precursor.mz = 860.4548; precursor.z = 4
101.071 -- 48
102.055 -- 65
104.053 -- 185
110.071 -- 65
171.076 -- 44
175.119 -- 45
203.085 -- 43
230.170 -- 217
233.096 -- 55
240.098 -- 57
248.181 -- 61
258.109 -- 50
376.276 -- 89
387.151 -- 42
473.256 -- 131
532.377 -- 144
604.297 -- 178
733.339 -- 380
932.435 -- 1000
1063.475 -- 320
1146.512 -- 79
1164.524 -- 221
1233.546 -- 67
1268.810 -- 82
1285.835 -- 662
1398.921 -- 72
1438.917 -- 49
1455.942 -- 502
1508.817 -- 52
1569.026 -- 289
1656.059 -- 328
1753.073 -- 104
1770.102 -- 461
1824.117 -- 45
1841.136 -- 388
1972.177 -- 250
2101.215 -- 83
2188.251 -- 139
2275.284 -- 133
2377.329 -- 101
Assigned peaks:
- y1, 376.276
- y2, 532.377
- y7, 1285.835
- y8, 1398.921
- y9, 1455.942
- y10, 1569.026
- y11, 1656.059
- y12, 1770.102
- y13, 1841.136
- y14, 1972.177
- y15, 2101.215
- y16, 2188.251
- y17, 2275.284
- b2, 473.256
- b3, 604.297
- b4, 733.339
- b6, 932.435
- b7, 1063.475
- b8, 1164.524
- y7-NH3, 1268.810
- y9-NH3, 1438.917
- y12-NH3, 1753.073
- y13-NH3, 1824.117
- b8-H2O, 1146.512
- b9-H2O, 1233.546
- int. AM, 203.085
- int. MT, 233.096
- int. EQ-H2O, 240.098
- int. EQ, 258.109
- immonium Q, 101.071
- immonium E, 102.055
- immonium M, 104.053
- tag ion, 230.170
Plausible peptides:
- (tmt)-QDMEQAMTSSEMANSLGLPALK(tmt)DRK(tmt) (prob. 0.99)
Theoretical neutral mass: 3437.7925 Da; Intensity explained: 94%; Bond coverage: 18 of 24; Observed mass: 3437.790 Da

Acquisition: organism=Homo sapiens. Sample conditions: material: esophageal biopsy; multiplexed: Barrett's esophagus, paired adjacent normal and non-Barrett's control biopsies. Cleavage enzyme: trypsin. For these measurements the instrument was Q Exactive HF-X. Peaks come from MaxQuant's processed lists, in which most multiply charged fragments are given as 1+.